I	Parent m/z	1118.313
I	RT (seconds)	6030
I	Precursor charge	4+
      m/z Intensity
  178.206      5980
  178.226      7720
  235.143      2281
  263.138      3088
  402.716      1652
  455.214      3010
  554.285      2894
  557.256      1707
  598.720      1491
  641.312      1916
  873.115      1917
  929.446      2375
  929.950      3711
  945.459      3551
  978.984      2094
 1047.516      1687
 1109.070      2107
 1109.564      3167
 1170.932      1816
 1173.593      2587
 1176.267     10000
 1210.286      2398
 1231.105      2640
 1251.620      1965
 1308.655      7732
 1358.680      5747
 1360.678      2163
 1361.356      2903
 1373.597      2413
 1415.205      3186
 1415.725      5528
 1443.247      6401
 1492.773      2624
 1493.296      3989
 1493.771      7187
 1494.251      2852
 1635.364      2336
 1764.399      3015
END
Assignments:
557.26,y4
929.45,y15²⁺
978.98,y16²⁺ +V
1109.07,y18²⁺ +FL
1308.66,y22²⁺
1443.25,y25²⁺ +GLV
1492.77,y26²⁺ +V
263.14,b2 +YV
945.46,b8
1373.60,b12
235.14,a2
455.21,internal PIED
929.95,y15²⁺ M+1
1109.56,y18²⁺ M+1
Top hit: YVEPIEDVPC(cam)GNIVGLVGVDQFLVK(gg)TGTITTFEHAHNMR (90%)
Modifications: carbamidomethylation on C10 and a diglycine remnant of ubiquitin on K25; Chemical formula: C198H309N53O61S2; Calculated monoisotopic mass: 4469.2148 Da; Share of listed intensity explained: 35%; Bond coverage: 10 of 38; Source protein: Elongation factor 2 (EEF2, P13639); Protein positions: 457-495; Protein's organism: Homo sapiens; Precursor neutral mass: 4469.223 Da; Residues whose order the peaks leave open: Y1-V2, E3-V8, P9-N12, G15-V17, G18-Q21, F22-L23, K25-A35, H36-R39

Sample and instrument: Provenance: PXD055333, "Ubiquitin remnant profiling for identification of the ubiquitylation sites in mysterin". In terms of species, the sample is from Homo sapiens. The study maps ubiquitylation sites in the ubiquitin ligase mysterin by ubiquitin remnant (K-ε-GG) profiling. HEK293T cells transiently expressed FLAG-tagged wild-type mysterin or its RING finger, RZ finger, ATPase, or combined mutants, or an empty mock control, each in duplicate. Recorded for this sample: strain: HEK293T; material: cells; genotype: mysterin RING finger and RZ finger mutant (H4014N/H4509A) overexpression; extract: K-ε-GG ubiquitin remnant peptide enrichment. The protein sample was treated with trypsin for digestion. The fragmentation method was HCD, and the measurements were made on Orbitrap Fusion Lumos.